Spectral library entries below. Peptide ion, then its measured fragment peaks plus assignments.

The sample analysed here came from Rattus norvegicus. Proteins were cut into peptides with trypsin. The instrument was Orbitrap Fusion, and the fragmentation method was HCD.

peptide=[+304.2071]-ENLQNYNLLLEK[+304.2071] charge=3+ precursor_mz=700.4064
120.081/4 136.076/65[immonium Y] 183.113/6 199.181/11[int(LL-CO)] 200.140/7[int(NL-CO)] 215.140/4
225.099/3 226.083/8 227.176/4[int(LL)] 228.135/8[int(NL)] 230.171/15 233.092/7
233.181/6 242.150/4[int(LQ)] 243.109/10[int(QN)] 250.119/17[int(NY-CO)] 261.087/5 278.114/26[int(NY)]
299.680/5 305.215/16[tag ion] 308.685/6 331.196/18 339.167/3 341.219/3[int(NLL)]
346.177/3 375.131/5 380.731/6 388.289/8 391.198/5[int(YNL)] 392.157/8[int(NYN)]
395.225/8 406.263/3[a(1)] 434.258/27[b(1)] 441.141/3 443.734/7 451.321/65[y(1)]
452.247/15 491.280/4 505.242/4[int(NYNL)] 520.307/5[a(2)] 533.779/16 538.353/8
547.298/4 548.301/100[b(2)] 562.354/11[y(2)-H2O] 580.364/56[y(2)] 633.391/18[a(3)] 638.830/3
643.375/4[b(3)-H2O] 647.343/16 661.386/76[b(3)] 678.412/7 693.448/50[y(3)] 760.453/7
761.450/10[a(4)] 789.444/61[b(4)] 806.532/18[y(4)] 831.491/9 875.491/5[a(5)] 886.459/6[b(5)-NH3]
903.487/51[b(5)] 1019.555/4 1066.552/8[b(6)] 1180.594/11[b(7)]
Confidence in the match: 99%

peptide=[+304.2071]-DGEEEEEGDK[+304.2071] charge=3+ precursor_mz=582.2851
141.066/4 145.061/3[int(GD-CO)] 148.061/3 167.082/3 169.061/9[int(GE-H2O)] 173.056/4[int(GD)]
175.119/3 176.876/2 187.072/4[int(GE)] 194.648/4 195.077/14 204.770/2
213.087/14 216.132/5 223.071/3 226.889/4 226.896/18 230.171/16
231.098/12[int(EE-CO)] 232.177/3 233.180/4 241.082/67[int(EE-H2O)] 259.093/26[int(EE)] 283.678/4[y(2)++]
284.088/3 298.104/5 305.215/25[tag ion] 322.242/3 323.225/5 324.831/2
338.757/2 339.534/2 352.114/9 376.253/4 388.289/18 412.158/2
420.242/27[b(1)] 451.321/79[y(1)] 463.284/4 477.263/25[b(2)] 480.312/3 566.348/26[y(2)]
578.312/21[a(3)] 591.343/3 606.306/99[b(3)] 623.370/64[y(3)] 707.355/16[a(4)] 717.339/2[b(4)-H2O]
734.401/4[y(4)-H2O] 735.314/4 735.349/100[b(4)] 752.412/16[y(4)] 780.065/2 836.395/12[a(5)]
864.391/49[b(5)] 956.782/3 965.446/4[a(6)] 993.433/15[b(6)] 1412.071/2 1500.033/2
1507.707/2 1521.316/3 1576.858/2 1651.495/2
Confidence in the match: 99%

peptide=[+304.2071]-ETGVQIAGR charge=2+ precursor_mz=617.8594
139.753/3 156.077/5 157.109/4[y(1)-H2O] 158.093/25[y(1)-NH3] 165.280/3 175.119/58[y(1)]
197.236/3 202.562/3 210.572/3 214.156/8 215.114/15[y(2)-NH3] 221.752/3
223.164/3 228.135/7 230.171/20 230.325/4 232.141/6[y(2)] 242.150/4[int(IAG)]
246.157/17 285.124/3 285.156/13[int(GVQ)] 286.152/15[y(3)-NH3] 290.693/4 303.178/16[y(3)]
303.332/7 305.215/5[tag ion] 362.182/3 386.204/21[int(TGVQ)] 398.241/4[int(GVQI)] 406.263/4[a(1)]
416.262/5[y(4)] 420.242/4 431.414/3 434.257/20[b(1)] 449.852/3 472.383/3
499.288/5 535.307/4[b(2)] 544.322/13[y(5)] 592.328/42[b(3)] 643.389/4[y(6)] 652.533/3
663.402/13[a(4)] 691.395/37[b(4)] 700.411/15[y(7)] 801.458/48[y(8)] 819.454/52[b(5)] 843.102/4
897.412/3 932.543/3[b(6)] 935.915/3 994.285/4 1005.547/7 1056.552/12
1057.549/15 1060.558/7 1062.564/23 1073.574/39 1074.573/67 1077.583/41
1078.587/68 1079.592/100 1107.587/7 1119.850/3
Confidence in the match: 99%